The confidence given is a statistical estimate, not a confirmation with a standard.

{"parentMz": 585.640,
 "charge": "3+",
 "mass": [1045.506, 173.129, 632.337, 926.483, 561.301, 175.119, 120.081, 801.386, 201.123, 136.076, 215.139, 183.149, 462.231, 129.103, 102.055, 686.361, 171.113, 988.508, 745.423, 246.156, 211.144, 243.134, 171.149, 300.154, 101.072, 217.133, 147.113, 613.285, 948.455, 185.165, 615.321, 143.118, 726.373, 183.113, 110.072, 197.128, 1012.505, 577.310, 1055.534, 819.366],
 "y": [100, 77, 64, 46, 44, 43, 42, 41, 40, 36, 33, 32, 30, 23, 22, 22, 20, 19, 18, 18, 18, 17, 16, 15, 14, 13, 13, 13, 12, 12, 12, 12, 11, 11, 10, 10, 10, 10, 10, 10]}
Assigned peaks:
y1: 175.119
y5: 615.321
y6: 686.361
y7: 801.386
y8: 948.455
y9: 1045.506
b2: 201.123
b2-18: 183.113
a2: 173.129
internal LG-28: 143.118
internal LG: 171.113
internal PL-28: 183.149
internal PL: 211.144
internal LGE: 300.154
imm(E): 102.055
imm(H): 110.072
imm(F): 120.081
First choice: TVLGEPLPFN[+0.9840]ATTTHR
Estimated probability: 0.90
Modified residues: deamidation on N10; Molecular formula: C78H123N21O25; Monoisotopic mass: 1753.8999 Da; Explained intensity: 52%; Protein's organism: Trypanosoma brucei; Residues whose order the peaks leave open: T1-V2, L3-L7, T12-H15

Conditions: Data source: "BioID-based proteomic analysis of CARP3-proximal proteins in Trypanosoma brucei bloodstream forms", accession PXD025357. Species of origin: Trypanosoma brucei. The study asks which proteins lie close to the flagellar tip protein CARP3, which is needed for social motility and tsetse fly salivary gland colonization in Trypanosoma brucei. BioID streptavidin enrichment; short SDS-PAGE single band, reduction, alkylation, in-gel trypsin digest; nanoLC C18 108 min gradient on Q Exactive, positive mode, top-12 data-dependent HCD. Recorded for this sample: material: cells; time: bloodstream form. For digestion, trypsin was used. Acquired on Q Exactive. Fragment m/z values are singly charged equivalents where a charge could be assigned, and as recorded otherwise.